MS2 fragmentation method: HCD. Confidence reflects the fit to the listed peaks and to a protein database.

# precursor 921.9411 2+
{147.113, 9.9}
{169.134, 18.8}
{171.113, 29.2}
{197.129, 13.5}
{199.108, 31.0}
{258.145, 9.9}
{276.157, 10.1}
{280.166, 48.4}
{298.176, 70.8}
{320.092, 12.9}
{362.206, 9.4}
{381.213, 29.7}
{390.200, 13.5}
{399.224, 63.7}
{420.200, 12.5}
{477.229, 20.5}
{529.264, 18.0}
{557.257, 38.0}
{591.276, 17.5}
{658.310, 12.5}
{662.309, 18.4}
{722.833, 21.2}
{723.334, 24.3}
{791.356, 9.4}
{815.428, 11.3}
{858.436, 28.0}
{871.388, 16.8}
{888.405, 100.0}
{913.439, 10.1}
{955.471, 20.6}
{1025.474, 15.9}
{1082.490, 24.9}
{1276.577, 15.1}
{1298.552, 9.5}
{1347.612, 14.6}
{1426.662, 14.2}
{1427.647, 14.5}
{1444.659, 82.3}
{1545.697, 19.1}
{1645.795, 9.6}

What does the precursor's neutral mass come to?
1841.868 Da, obtained as 2 × (m/z − 1.00728).

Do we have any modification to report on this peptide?
None to report.

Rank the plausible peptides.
{"TPVTPAGHGHPEANSNEK": "almost certain, 99%"}

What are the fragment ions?
- 147.11: y1
- 276.16: y2
- 390.20: y3
- 477.23: y4
- 591.28: y5
- 662.31: y6
- 791.36: y7
- 888.41: y8
- 1025.47: y9
- 1082.49: y10
- 1276.58: y12
- 1347.61: y13
- 1444.66: y14
- 722.83: y14^2
- 1545.70: y15
- 199.11: b2
- 298.18: b3
- 399.22: b4
- 955.47: b10
- 258.15: y2-18
- 871.39: y8-17
- 1426.66: y14-18
- 1427.65: y14-17
- 280.17: b3-18
- 381.21: b4-18
- 171.11: a2
- 913.44: prec-17^2
- 169.13: internal PV-28
- 197.13: internal PV
- 420.20: internal PAGHG
- 557.26: internal PAGHGH
- 723.33: y14^2 M+1

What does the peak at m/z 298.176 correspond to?
The signal at m/z 298.176 is annotated b3: the first 3 residues (TPV), charge 1+.

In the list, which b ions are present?
b2, b3, b4 and b10.